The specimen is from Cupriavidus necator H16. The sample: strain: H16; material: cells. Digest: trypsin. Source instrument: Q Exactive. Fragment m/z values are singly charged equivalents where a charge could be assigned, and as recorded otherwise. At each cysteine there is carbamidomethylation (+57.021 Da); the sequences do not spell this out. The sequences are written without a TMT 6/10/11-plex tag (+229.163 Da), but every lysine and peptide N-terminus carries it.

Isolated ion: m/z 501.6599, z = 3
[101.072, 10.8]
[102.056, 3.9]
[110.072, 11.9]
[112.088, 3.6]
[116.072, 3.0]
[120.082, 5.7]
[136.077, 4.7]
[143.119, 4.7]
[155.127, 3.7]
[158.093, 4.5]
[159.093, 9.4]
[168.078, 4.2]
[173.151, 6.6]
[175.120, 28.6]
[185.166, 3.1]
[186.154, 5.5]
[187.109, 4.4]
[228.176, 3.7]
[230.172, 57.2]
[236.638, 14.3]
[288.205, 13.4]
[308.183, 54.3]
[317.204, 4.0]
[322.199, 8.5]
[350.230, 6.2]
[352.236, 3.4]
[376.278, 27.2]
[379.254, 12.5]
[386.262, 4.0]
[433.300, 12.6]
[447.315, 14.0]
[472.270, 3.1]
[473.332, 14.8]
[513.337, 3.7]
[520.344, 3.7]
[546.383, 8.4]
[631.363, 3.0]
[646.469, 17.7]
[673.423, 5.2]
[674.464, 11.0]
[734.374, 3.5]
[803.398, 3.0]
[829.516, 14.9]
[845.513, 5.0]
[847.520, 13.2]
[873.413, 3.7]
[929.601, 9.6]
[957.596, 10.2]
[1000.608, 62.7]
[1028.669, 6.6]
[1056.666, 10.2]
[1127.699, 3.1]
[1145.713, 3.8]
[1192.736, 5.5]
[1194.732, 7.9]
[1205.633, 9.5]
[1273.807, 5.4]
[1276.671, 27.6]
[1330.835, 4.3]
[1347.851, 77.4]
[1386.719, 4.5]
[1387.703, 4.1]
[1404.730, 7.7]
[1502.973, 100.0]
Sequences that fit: {"SKPWVAK": 0.99}
Chemical formula: C63[13C]12H122N13[15N]3O15
Monoisotopic mass: 1501.9589 Da
Precursor mass error: -0.7 ppm
Share of listed intensity explained: 37%
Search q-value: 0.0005
Taxon: Cupriavidus necator
Precursor neutral mass: 1501.958 Da
Order not shown by the fragments: none
Assignments: imm. W (159.093); tag ion (230.172); b1 (317.204); y1 (376.278); b3^2 (386.262); y2 (447.315); y3 (546.383); a2 (646.469); b2 (674.464); y5 (829.516); a4 (929.601); b4 (957.596); a5 (1028.669); b5 (1056.666); b6 (1127.699); precursor (1502.973)